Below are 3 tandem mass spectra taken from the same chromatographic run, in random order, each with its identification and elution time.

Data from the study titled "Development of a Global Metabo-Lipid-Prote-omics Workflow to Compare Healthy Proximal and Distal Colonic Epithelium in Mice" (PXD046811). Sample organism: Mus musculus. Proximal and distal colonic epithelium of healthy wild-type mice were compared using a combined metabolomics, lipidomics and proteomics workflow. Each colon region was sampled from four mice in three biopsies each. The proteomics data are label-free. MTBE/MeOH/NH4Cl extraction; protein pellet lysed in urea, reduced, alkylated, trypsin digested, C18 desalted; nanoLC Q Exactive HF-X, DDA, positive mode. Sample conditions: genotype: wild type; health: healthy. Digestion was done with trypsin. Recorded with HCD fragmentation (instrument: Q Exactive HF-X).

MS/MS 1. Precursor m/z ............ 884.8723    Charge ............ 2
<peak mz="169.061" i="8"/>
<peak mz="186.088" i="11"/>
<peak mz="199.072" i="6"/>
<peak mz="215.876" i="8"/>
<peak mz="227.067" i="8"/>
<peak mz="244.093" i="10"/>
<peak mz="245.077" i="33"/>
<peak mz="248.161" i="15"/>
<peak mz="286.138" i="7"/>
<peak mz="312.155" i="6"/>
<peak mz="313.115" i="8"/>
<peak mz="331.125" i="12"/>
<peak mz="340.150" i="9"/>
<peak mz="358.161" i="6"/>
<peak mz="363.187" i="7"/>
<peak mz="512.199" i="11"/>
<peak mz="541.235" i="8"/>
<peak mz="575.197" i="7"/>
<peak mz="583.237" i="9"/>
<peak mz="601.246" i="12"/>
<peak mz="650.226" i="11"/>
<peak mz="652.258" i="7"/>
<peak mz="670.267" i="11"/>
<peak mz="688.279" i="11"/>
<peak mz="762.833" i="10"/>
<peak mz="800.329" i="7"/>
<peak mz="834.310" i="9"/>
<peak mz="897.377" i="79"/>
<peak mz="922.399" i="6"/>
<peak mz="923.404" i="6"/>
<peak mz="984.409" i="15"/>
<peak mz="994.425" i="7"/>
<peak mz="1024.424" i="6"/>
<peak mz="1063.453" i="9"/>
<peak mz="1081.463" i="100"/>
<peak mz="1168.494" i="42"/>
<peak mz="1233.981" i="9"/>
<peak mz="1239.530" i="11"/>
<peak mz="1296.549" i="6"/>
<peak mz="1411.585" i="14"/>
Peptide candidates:
  EDLN[Deamidated]GASPSPGGC[Carbamidomethyl]YDTK [firm, 99%]
Interpreted peaks: y2 = 248.161, y3 = 363.187, y7 = 800.329, y8 = 897.377, y9 = 984.409, y10 = 1081.463, y10++ = 541.235, y11 = 1168.494, y12 = 1239.530, y13 = 1296.549, y14 = 1411.585, y15++ = 762.833, b2 = 245.077, b3 = 358.161, b6 = 601.246, b7 = 688.279, y10-H2O = 1063.453, b2-H2O = 227.067, b3-H2O = 340.150, b5-H2O = 512.199, b6-H2O = 583.237, b7-H2O = 670.267, int(N[Deamidated]GA) = 244.093, int(LN[Deamidated]G) = 286.138, int(N[Deamidated]GAS) = 331.125, int(PGGC[Carbamidomethyl]YD) = 650.226
Retention time: 45.6 min

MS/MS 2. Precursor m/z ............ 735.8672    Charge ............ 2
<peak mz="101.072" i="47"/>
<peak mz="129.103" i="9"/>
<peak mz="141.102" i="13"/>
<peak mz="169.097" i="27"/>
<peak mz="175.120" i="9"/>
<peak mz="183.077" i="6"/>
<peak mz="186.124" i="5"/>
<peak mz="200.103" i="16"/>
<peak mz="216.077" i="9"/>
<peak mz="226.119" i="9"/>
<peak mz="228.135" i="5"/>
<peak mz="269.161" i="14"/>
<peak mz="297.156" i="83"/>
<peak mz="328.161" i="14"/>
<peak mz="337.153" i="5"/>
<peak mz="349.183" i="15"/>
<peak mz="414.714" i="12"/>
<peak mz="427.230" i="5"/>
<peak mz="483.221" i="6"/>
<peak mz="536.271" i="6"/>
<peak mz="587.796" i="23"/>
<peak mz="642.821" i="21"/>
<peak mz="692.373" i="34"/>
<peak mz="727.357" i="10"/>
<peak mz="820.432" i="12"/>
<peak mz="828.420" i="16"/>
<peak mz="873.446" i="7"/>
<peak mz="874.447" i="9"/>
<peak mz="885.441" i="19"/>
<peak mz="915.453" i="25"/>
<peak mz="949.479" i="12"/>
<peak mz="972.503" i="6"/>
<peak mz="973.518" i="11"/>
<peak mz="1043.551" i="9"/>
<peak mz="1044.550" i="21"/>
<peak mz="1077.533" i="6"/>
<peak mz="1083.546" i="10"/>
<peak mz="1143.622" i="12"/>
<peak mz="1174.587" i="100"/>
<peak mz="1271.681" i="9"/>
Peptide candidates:
  PAQPQEQPFVSSR [firm, 99%]
Interpreted peaks: y1 = 175.120, y3 = 349.183, y6 = 692.373, y7 = 820.432, y8 = 949.479, y9 = 1077.533, y10 = 1174.587, y10++ = 587.796, b2 = 169.097, b3 = 297.156, y11-H2O++ = 642.821, a2 = 141.102, a3 = 269.161, parent-NH3++ = 727.357, int(AQ) = 200.103, int(QP) = 226.119, int(QPQE) = 483.221, imm. Q = 101.072
Retention time: 47.1 min

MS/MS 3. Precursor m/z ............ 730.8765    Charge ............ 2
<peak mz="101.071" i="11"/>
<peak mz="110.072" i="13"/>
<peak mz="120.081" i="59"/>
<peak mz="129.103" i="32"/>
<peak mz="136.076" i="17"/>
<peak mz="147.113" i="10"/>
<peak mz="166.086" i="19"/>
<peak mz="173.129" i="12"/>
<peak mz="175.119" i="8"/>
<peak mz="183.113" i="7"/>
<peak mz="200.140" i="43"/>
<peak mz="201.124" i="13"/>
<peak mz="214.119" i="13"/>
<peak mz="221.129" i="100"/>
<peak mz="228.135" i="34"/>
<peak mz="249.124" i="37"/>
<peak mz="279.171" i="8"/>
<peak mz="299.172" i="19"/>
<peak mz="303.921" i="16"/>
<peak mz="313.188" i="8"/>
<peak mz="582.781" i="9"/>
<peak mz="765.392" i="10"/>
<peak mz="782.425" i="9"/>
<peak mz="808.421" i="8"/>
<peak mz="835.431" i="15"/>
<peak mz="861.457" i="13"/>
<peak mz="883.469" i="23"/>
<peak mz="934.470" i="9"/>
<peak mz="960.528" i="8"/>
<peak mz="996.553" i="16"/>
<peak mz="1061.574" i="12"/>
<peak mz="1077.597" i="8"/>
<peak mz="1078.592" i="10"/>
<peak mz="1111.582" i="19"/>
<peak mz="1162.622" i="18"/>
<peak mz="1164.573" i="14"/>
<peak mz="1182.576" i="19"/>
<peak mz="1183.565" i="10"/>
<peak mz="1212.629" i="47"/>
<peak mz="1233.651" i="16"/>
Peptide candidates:
  TFTDLTRPYSIF [firm, 99%]
Interpreted peaks: y1 = 166.086, y2 = 279.171, y6 = 782.425, y7 = 883.469, y8 = 996.553, y9 = 1111.582, y10 = 1212.629, b2 = 249.124, b7 = 835.431, b10 = 1182.576, y6-NH3 = 765.392, b10-H2O = 1164.573, a2 = 221.129, int(SI-CO) = 173.129, int(SI-H2O) = 183.113, int(SI) = 201.124, imm. F = 120.081, imm. Y = 136.076
Retention time: 101.7 min